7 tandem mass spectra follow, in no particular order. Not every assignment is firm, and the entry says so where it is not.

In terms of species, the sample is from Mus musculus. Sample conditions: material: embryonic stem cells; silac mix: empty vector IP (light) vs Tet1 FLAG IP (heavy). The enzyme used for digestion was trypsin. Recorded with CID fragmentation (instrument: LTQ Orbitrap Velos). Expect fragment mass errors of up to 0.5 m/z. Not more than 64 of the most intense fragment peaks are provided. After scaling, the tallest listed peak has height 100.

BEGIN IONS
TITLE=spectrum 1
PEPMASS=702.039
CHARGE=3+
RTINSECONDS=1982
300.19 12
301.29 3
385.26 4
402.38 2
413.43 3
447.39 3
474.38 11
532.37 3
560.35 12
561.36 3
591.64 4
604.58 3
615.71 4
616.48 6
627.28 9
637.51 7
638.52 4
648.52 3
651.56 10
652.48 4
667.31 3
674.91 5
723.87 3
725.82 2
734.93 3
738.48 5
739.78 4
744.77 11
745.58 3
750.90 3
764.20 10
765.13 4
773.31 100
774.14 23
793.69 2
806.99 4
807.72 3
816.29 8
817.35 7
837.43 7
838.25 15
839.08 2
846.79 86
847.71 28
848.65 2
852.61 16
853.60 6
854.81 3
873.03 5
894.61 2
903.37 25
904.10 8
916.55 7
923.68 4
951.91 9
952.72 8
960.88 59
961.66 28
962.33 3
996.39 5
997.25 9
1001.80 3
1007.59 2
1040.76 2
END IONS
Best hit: LADLFGWAH[Carbamidomethyl]LANTYISVR - fair, 70%
Observed mass: 2103.095 Da
Peak labels:
y13++: 773.31
y14++: 846.79
y16++: 960.88
y15++: 903.37
y7: 852.61
b3: 300.19
b5: 560.35
y12++: 744.77
y4: 474.38
y11++: 651.56
y13-H2O++: 764.20
b11++: 627.28
y5: 637.51
y7 M+1: 853.60
y6: 738.48
y8: 923.68
b5 M+1: 561.36
b4: 413.43

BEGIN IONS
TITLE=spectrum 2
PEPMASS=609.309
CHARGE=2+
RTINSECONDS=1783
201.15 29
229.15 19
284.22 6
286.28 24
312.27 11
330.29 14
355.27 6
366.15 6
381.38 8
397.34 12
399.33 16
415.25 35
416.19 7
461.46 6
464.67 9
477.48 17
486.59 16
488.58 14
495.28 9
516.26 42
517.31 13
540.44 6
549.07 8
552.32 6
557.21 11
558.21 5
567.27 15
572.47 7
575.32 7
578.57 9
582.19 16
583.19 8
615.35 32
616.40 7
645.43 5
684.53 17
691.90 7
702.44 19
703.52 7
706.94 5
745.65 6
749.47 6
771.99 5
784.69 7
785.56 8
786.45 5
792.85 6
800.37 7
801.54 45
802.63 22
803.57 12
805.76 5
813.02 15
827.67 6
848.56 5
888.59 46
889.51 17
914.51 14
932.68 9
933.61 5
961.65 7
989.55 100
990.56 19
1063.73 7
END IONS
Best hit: DLTSWVTEMK[Label:13C(6)15N(2)] - firm, 99%
PTMs: a heavy SILAC label on K10; Formula: C47[13C]6H84N10[15N]2O18S; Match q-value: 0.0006; Taxon: Mus musculus; Observed mass: 1216.603 Da; Residues whose order the peaks leave open: D1-L2, M9-K10
Peak labels:
y8: 989.55
y7: 888.59
y6: 801.54
y4: 516.26
y3: 415.25
y5: 615.35
a2: 201.15
y2: 286.28
y6 M+1: 802.63
b2: 229.15
b6: 702.44
y8 M+1: 990.56
y7 M+1: 889.51
b4-H2O: 399.33
b3: 330.29
b8-H2O: 914.51
y4 M+1: 517.31
y3-H2O: 397.34
b3-H2O: 312.27
y8++: 495.28
b7-H2O: 785.56
a5: 575.32
y3 M+1: 416.19
b6 M+1: 703.52
y5 M+1: 616.40

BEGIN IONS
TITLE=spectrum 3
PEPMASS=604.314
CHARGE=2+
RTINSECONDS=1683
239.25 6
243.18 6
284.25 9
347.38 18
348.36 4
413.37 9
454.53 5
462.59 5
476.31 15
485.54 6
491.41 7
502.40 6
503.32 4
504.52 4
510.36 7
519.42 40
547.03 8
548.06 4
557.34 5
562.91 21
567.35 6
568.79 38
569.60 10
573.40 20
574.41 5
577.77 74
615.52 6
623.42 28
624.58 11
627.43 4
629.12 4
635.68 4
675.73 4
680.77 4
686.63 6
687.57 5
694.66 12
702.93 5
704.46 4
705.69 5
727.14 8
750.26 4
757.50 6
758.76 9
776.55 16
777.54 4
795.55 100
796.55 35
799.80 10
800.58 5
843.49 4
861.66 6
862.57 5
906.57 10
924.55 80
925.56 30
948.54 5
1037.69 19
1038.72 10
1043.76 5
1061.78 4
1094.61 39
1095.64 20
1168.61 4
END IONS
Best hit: LGLED[Carbamidomethyl]FESLK - fair, 75%
Observed mass: 1206.613 Da
Peak labels:
y6: 795.55
y7: 924.55
y8++: 519.42
y9: 1094.61
y6 M+1: 796.55
y7 M+1: 925.56
y5: 623.42
y9 M+1: 1095.64
y8: 1037.69
y3: 347.38
y4: 476.31
y5 M+1: 624.58
y7-H2O: 906.57
y8 M+1: 1038.72
b3: 284.25
b4: 413.37
b7: 861.66
b5-H2O: 567.35
b9-H2O: 1043.76
b8: 948.54
a6: 704.46
b7-H2O: 843.49

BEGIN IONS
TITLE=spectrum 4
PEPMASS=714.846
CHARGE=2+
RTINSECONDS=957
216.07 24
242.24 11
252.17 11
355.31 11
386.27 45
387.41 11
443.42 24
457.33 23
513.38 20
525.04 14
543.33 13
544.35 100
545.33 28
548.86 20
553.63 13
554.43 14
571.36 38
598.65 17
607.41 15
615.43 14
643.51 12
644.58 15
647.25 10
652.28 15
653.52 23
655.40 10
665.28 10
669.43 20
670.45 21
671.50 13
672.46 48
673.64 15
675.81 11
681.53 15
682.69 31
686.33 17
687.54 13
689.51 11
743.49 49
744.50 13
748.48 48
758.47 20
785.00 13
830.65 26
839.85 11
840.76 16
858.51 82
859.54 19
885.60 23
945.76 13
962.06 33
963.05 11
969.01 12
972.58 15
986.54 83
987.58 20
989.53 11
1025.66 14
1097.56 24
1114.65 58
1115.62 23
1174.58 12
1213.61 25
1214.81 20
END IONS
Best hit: SQVQQDAQSAGGSR[Label:13C(6)15N(4)] - firm, 99%
PTMs: a heavy SILAC label on R14; Formula: C48[13C]6H91N17[15N]4O24; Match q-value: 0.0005; Taxon: Mus musculus; Observed mass: 1427.677 Da; Residues whose order the peaks leave open: S1-Q2, G11-R14
Peak labels:
y6: 544.35
y10: 986.54
y9: 858.51
y11: 1114.65
y8: 743.49
y7: 672.46
y4: 386.27
b5: 571.36
y6 M+1: 545.33
y12: 1213.61
b2: 216.07
b4: 443.42
y11-NH3: 1097.56
y5: 457.33
y11 M+1: 1115.62
b8: 885.60
y10 M+1: 987.58
b6-NH3: 669.43
y9 M+1: 859.54
b6: 686.33
y7 M+1: 673.64
y12++: 607.41
b9: 972.58
b5-NH3: 554.43
a5: 543.33
y8 M+1: 744.50
y4 M+1: 387.41
y7-NH3: 655.40

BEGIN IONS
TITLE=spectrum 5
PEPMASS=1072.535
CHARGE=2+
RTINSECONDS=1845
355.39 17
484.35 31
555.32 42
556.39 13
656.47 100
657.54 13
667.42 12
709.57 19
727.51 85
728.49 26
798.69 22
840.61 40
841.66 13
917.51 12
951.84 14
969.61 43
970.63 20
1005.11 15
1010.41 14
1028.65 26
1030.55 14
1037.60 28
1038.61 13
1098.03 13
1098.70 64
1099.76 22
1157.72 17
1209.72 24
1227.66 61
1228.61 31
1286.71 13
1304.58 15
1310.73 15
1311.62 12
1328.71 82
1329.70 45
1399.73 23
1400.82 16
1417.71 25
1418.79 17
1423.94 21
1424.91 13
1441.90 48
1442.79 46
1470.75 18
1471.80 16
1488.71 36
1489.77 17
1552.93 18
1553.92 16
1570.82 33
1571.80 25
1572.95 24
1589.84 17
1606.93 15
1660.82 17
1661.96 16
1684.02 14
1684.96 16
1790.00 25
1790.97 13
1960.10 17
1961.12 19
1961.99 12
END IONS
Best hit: GSASSALELTEEELATAEAVR[Label:13C(6)15N(4)] - firm, 99%
PTMs: a heavy SILAC label on R21; Formula: C82[13C]6H148N20[15N]4O37; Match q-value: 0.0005; Taxon: Mus musculus; Observed mass: 2143.055 Da; Residues whose order the peaks leave open: G1-A6, A19-V20
Peak labels:
y6: 656.47
y7: 727.51
y12: 1328.71
y10: 1098.70
y11: 1227.66
y13: 1441.90
y13 M+1: 1442.79
y12 M+1: 1329.70
y9: 969.61
y5: 555.32
y8: 840.61
b15: 1488.71
y14: 1570.82
y11 M+1: 1228.61
y4: 484.35
y7 M+1: 728.49
b11-H2O: 1028.65
b18: 1790.00
b14: 1417.71
y11-H2O: 1209.72
b14-H2O: 1399.73
y10 M+1: 1099.76
y9 M+1: 970.63
b20 M+1: 1961.12
b15-H2O: 1470.75
y14-H2O: 1552.93
b14 M+1: 1418.79
b15 M+1: 1489.77
b20: 1960.10
b17: 1660.82
y3: 355.39
b16: 1589.84
b15-H2O M+1: 1471.80
b14-H2O M+1: 1400.82
b17 M+1: 1661.96
y15 M+1: 1684.96
y14-H2O M+1: 1553.92
y12-H2O: 1310.73
b13: 1304.58
y15: 1684.02
b18 M+1: 1790.97
y6 M+1: 657.54
y8 M+1: 841.66
b13-H2O: 1286.71
b10: 917.51
y12-H2O M+1: 1311.62

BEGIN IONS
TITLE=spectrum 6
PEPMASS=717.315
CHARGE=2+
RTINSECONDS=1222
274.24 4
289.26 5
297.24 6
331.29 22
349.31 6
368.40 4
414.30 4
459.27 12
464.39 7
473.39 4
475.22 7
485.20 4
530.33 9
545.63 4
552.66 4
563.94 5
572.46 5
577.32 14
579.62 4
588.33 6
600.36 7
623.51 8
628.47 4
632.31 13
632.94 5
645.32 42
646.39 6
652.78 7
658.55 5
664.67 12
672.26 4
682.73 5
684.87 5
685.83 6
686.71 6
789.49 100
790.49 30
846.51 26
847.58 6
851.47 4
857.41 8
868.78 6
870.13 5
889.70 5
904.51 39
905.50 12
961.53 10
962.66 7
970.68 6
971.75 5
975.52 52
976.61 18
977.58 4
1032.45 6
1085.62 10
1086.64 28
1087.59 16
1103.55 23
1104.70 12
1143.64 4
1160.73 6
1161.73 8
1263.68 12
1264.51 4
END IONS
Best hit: [Carbamidomethyl]-LC[Carbamidomethyl]QADPDLDSDK - good, 85%
PTMs: carbamidomethylation on the N-terminus and carbamidomethylation on C2; Formula: C57H92N16O25S; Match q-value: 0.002; Taxon: Mus musculus; Observed mass: 1432.615 Da; Residues whose order the peaks leave open: P6-D7, S10-K12
Peak labels:
y7: 789.49
y9: 975.52
b5: 645.32
y8: 904.51
y7 M+1: 790.49
y10-NH3: 1086.64
y10: 1103.55
b2 or y3-H2O: 331.29
y9 M+1: 976.61
y10-NH3 M+1: 1087.59
y5: 577.32
y11++: 632.31
y8 M+1: 905.50
y10 M+1: 1104.70
b3: 459.27
y11: 1263.68
b9: 1085.62
b4: 530.33
b7: 857.41
y11-H2O++: 623.51
y4: 464.39
y3: 349.31
b5 M+1: 646.39
b5-NH3: 628.47
y11 M+1: 1264.51

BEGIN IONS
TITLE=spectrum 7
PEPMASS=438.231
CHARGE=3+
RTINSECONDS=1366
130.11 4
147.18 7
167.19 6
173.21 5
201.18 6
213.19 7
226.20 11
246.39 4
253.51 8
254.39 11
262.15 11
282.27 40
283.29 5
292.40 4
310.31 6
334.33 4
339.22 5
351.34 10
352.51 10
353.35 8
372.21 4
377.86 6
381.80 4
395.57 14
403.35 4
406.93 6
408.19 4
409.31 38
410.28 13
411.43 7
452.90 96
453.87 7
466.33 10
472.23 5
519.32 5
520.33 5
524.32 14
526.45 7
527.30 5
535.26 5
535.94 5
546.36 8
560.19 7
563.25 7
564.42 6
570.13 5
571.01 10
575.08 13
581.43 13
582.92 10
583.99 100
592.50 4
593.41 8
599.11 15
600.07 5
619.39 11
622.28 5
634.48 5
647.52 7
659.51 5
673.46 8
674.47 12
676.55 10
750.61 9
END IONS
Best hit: not identified
Observed mass: 1311.671 Da